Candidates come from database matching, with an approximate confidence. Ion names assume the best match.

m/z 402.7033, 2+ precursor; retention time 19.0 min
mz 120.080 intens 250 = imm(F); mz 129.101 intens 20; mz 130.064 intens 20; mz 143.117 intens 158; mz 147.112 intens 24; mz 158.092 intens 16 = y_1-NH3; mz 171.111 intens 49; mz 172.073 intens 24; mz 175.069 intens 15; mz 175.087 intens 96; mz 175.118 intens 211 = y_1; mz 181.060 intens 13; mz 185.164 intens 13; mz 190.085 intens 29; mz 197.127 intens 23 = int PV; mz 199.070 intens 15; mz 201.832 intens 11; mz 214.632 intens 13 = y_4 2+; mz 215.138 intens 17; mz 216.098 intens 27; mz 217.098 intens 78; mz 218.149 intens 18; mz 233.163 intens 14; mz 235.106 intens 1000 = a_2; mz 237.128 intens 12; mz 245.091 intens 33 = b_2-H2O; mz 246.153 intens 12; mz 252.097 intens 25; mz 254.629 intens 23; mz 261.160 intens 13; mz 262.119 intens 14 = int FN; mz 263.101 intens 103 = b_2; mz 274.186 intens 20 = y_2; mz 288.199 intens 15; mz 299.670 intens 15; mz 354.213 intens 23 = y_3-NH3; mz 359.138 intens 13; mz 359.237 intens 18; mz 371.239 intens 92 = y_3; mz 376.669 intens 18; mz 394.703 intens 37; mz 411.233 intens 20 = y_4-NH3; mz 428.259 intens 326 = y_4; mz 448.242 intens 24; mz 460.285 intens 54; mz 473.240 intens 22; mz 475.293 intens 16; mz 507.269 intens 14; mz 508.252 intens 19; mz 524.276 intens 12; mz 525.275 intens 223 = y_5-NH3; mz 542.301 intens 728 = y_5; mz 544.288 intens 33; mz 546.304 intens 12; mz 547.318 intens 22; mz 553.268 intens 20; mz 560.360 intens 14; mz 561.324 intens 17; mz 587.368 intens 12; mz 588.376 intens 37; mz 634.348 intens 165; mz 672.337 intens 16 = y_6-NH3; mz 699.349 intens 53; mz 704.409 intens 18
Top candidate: DFNGPVR (0.98)
PTMs: none
Chemical formula: C35H53N11O11
Theoretical neutral mass: 803.3926 Da
Error: -0.7 ppm
Explained intensity: 69%
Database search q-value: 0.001
Neutral mass: 803.392 Da
Order not shown by the fragments: D1-F2

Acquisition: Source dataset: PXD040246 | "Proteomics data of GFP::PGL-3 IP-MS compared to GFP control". Sampled organism(s): Caenorhabditis elegans. Experimental condition: material: embryos; treatment: heat stress (26 °C); extract: GFP-Trap immunoprecipitation. The peptides come from proteins digested with trypsin. The mass spectrometer used was Orbitrap Exploris 480, with HCD as the fragmentation method.